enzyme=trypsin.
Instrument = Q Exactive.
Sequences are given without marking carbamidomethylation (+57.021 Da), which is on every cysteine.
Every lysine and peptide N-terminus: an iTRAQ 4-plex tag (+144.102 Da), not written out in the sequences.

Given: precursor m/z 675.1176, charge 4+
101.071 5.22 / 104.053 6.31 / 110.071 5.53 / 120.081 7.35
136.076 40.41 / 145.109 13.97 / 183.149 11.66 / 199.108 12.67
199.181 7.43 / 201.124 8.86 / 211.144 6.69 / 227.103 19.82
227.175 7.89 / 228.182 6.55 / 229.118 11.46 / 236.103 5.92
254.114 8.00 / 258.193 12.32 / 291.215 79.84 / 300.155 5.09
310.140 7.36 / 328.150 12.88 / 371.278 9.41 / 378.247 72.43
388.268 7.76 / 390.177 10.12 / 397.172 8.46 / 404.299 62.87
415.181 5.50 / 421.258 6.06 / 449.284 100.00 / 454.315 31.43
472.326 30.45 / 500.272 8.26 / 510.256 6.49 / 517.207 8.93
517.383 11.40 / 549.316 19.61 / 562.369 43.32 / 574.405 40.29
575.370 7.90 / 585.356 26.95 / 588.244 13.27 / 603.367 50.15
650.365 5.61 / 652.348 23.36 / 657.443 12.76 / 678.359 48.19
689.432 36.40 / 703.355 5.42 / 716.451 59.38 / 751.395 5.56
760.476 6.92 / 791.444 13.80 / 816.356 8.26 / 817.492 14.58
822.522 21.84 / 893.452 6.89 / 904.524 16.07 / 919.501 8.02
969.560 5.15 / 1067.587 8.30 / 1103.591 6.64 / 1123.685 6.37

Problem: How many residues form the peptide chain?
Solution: 23 residues long.

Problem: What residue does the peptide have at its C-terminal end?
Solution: That is lysine (K).

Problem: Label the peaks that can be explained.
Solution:
y1 +K 291.215
y2 +L 404.299
y3 +I 517.383
y4 +G 574.405
y5 +N[+0.9840] 689.432
y6 +A 760.476
y7 +G 817.492
y8 +S 904.524
y9 +Y 1067.587
b1 +I 258.193
b2 +I 371.278
b3 +T 472.326
b4 +M 603.367
b5 +L 716.451
b3-18 454.315
b4-18 585.356
b8-18 969.560
a4 575.370
int. LP-28 183.149
int. IL-28 199.181
int. VE-28 201.124
int. LP 211.144
int. IL 227.175
int. VE 229.118
int. AVE 300.155
int. PSSMN 517.207
int. PSSMNA 588.244
immonium M 104.053
immonium Y 136.076
whole tag 145.109

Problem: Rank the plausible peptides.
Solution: IITMLPSSMNAVEVYSGAN[+0.9840]GILK (99%)

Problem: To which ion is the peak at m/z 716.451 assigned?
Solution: Ion b5 is the peak at m/z 716.451: the first 5 residues (IITML), charge 1+.

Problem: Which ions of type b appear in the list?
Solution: b1, b2, b3, b4 and b5.

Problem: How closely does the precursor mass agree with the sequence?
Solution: The m/z calculates to 675.1166, so the error is +1.5 ppm.

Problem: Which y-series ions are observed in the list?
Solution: y1, y2, y3, y4, y5, y6, y7, y8 and y9.